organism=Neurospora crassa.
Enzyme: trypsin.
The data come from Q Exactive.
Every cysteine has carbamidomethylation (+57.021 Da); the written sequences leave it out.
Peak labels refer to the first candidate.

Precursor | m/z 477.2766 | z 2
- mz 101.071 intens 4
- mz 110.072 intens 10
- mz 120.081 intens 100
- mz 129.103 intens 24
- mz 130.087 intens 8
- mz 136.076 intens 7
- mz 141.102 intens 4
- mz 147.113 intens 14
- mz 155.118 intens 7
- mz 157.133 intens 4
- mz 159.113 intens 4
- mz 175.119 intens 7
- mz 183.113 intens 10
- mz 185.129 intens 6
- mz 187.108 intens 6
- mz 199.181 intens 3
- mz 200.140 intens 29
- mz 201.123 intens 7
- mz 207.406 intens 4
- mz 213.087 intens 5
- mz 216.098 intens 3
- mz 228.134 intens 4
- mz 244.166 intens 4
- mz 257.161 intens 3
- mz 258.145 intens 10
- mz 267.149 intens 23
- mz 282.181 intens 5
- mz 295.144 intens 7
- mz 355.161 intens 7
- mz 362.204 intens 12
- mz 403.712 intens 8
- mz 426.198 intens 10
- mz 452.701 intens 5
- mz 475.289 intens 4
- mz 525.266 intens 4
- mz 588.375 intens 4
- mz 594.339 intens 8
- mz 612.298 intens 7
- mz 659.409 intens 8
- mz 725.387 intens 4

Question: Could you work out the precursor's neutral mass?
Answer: It is 952.539 Da, since (m/z − 1.00728) × 2 gives that value.

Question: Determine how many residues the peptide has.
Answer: Residues: 8.

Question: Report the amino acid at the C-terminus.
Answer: Lysine (K)

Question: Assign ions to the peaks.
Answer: 101.071 imm Q, 120.081 imm F, 129.103 y1-H2O, 130.087 y1-NH3, 147.113 y1, 157.133 internal AL-CO, 183.113 internal LS-H2O, 185.129 internal AL, 201.123 internal LS, 216.098 internal SQ, 257.161 y2-H2O, 258.145 y2-NH3, 267.149 a2, 295.144 b2, 362.204 y3, 475.289 y4, 588.375 y5, 659.409 y6

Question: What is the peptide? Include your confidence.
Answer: FFALLSQK (99%)

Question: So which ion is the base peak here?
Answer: m/z 120.081 = imm F; the immonium ion of phenylalanine.

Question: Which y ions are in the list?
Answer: y1, y3, y4, y5 and y6.

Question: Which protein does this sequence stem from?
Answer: Eukaryotic translation initiation factor 2 beta subunit (NCU04640, V5IMJ8), residues 175 to 182.

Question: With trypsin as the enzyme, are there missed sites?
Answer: None were missed.